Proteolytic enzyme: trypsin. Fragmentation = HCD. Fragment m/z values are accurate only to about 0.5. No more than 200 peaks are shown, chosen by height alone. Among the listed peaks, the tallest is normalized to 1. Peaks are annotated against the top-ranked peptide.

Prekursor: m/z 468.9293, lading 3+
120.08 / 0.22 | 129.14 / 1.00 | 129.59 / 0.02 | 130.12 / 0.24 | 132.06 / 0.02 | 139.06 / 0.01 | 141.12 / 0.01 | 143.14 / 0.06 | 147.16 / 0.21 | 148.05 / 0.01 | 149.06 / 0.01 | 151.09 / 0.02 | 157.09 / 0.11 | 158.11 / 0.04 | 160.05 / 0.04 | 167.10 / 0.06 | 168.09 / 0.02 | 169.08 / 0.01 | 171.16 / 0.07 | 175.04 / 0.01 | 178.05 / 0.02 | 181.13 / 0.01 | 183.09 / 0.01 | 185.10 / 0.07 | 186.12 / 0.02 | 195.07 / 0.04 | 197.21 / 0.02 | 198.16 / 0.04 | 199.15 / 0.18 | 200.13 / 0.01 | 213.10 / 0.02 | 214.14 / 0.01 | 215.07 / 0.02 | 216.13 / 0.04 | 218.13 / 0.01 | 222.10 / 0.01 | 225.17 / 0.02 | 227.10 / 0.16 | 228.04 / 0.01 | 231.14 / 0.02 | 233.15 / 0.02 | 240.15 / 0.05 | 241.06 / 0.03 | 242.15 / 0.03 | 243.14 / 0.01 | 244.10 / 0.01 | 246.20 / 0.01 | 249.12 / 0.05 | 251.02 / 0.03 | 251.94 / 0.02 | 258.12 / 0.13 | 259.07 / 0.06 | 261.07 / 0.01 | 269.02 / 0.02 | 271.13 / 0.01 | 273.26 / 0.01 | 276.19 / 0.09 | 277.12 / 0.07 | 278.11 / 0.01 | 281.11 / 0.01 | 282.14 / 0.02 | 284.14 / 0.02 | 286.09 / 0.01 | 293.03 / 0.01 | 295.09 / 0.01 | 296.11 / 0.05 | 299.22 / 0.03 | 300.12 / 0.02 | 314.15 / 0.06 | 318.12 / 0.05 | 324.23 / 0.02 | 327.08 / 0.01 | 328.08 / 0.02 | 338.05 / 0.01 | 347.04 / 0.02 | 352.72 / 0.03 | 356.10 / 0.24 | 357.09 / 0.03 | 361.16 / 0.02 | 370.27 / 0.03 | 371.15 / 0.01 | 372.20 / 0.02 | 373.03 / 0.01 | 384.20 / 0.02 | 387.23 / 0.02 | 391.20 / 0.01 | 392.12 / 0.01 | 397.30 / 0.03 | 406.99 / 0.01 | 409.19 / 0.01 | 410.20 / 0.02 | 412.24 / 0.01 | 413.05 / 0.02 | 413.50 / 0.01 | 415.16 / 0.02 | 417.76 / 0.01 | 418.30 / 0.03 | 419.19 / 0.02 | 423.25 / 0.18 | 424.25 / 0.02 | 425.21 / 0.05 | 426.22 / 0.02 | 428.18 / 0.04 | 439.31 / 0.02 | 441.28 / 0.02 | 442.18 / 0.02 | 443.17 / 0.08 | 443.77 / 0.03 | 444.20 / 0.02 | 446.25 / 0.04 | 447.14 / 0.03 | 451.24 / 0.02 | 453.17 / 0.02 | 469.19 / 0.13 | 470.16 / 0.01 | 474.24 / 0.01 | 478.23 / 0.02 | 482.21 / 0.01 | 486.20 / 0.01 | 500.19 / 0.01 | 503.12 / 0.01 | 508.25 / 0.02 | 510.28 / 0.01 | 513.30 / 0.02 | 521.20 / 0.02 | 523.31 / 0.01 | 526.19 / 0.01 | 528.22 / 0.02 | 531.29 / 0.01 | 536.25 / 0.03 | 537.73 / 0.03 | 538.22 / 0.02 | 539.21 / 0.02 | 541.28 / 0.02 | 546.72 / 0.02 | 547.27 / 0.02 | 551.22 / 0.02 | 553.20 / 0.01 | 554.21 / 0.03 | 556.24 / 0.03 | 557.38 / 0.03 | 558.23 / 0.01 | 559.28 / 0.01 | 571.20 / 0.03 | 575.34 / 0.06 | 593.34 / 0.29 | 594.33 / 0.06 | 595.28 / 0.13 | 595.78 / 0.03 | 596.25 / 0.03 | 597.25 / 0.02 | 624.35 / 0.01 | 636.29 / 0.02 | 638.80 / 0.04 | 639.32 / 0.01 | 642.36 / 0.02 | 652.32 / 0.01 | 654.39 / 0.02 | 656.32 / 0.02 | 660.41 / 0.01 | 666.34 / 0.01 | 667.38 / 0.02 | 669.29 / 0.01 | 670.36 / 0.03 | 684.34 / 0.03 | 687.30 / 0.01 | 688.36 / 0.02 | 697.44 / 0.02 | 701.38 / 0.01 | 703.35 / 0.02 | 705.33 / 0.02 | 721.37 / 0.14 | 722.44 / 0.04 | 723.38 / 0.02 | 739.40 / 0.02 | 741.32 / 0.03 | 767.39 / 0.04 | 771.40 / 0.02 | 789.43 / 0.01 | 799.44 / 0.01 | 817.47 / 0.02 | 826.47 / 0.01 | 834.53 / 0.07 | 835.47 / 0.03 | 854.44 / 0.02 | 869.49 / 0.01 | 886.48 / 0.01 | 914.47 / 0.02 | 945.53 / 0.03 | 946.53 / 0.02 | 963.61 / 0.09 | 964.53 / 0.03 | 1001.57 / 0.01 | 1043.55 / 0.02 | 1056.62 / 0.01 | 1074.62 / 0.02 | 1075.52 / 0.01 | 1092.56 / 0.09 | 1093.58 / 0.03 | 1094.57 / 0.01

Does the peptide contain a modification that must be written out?
No modification to report.

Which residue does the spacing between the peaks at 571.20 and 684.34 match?
The gap equals 113.14 and corresponds to leucine or isoleucine (L/I), which has a residue mass of 113.08.

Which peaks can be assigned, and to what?
147.16	y1
276.19	y2
423.25	y3
536.25	y4
593.34	y5
721.37	y6
834.53	y7
963.61	y8
1092.56	y9
595.28	y10^2
216.13	b2
157.09	b3^2
571.20	b5
684.34	b6
129.14	y1-18
258.12	y2-18
575.34	y5-18
198.16	b2-18
199.15	b2-17
425.21	b4-17
120.08	imm F
426.22	b4-17 isotope
594.33	y5 isotope
722.44	y6 isotope
835.47	y7 isotope
1093.58	y9 isotope

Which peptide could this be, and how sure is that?
KSPEELKGIFEK
How sure: secure
Competing matches: none

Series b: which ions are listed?
b2, b3, b5 and b6.

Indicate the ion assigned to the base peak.
That's y1-18 at m/z 129.14, in other words the last residue (K), charge 1+ after loss of water.

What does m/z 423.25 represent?
m/z 423.25: y3, the last 3 residues (FEK), charge 1+.